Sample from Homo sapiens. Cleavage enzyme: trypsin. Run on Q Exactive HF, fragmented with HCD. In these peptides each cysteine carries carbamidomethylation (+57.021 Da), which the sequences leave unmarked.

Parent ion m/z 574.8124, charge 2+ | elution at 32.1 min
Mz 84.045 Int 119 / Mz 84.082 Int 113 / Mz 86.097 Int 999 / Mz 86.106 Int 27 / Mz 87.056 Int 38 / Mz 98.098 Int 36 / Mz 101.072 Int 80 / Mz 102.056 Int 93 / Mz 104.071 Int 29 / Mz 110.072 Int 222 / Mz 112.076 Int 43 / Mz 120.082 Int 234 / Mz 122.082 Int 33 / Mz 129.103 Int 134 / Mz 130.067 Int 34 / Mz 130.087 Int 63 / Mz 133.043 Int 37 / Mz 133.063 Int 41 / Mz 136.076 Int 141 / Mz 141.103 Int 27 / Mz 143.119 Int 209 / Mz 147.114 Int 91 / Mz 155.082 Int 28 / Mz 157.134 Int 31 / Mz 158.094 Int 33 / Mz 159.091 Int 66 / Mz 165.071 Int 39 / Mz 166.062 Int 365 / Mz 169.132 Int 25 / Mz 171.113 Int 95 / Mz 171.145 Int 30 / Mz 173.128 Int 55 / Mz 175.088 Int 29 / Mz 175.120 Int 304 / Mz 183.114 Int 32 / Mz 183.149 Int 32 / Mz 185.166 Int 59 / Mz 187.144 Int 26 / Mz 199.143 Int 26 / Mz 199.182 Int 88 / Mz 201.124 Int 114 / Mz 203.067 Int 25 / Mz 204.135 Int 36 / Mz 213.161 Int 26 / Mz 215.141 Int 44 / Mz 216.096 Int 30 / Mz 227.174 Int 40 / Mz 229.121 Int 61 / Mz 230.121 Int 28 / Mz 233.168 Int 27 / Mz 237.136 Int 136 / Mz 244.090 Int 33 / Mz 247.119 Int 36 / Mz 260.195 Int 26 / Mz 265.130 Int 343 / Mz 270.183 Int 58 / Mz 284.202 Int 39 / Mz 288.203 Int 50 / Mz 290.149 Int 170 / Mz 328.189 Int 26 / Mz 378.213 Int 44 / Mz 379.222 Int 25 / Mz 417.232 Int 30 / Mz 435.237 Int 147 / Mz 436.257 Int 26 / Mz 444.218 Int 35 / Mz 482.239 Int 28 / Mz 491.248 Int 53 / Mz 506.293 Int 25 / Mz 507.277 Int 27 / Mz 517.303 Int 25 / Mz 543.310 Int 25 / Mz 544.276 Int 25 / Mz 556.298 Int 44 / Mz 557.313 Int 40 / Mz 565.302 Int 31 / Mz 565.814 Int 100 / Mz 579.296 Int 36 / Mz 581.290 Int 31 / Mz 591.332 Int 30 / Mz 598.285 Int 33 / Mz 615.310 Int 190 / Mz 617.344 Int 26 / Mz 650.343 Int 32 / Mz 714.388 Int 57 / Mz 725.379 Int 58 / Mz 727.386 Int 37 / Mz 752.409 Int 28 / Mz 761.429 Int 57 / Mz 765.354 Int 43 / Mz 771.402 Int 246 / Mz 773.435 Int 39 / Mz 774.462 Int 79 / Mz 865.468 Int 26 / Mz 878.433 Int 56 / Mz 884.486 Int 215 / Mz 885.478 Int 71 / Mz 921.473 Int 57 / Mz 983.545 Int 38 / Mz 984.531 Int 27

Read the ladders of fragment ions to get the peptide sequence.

The precursor, m/z 574.8124 with charge state 2+, has neutral mass 1147.610 Da.

y fragments, read from the C-terminus, starting with one water and one proton (19.018):
y1 175.120: +156.102 = R
y2 290.149: +115.029 = D
y? 615.310: +325.161 = a stretch that the mass alone does not identify
y? 714.388: +99.078 = V
y? 771.402: +57.014 = G
y? 884.486: +113.084 = L/I
y? 983.545: +99.059 = V
The gap from the last y ion to the whole peptide (MH+) is 165.07, which corresponds to H with the terminal +27.99

b series, reading in from the N-terminus, initial value a proton (1.007):
b1 166.062: +165.055 = H with the terminal +27.99
b2 265.130: +99.068 = V
b3 378.213: +113.083 = L/I
b4 435.237: +57.024 = G

Partial sequence: [+27.9949]-HVLGV(325.161 Da)DR. L is written for L/I.

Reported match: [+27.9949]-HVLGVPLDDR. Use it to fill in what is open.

325.161 Da is PLD, whose residues add up to 325.164.
The whole peptide comes to 1147.599 Da, against 1147.610 measured.

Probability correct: 0.90
Fragment annotation:
86.097,imm(L/I)
110.072,imm(H)
143.119,internal LG-28
158.094,y1-17
166.062,b1
171.113,internal LG
175.120,y1
185.166,internal VL-28
201.124,internal LD-28
213.161,internal VL
229.121,internal LD
237.136,a2
247.119,b2-18
265.130,b2
270.183,internal VLG
290.149,y2
378.213,b3
435.237,b4
598.285,y5-17
615.310,y5
714.388,y6
771.402,y7
884.486,y8
983.545,y9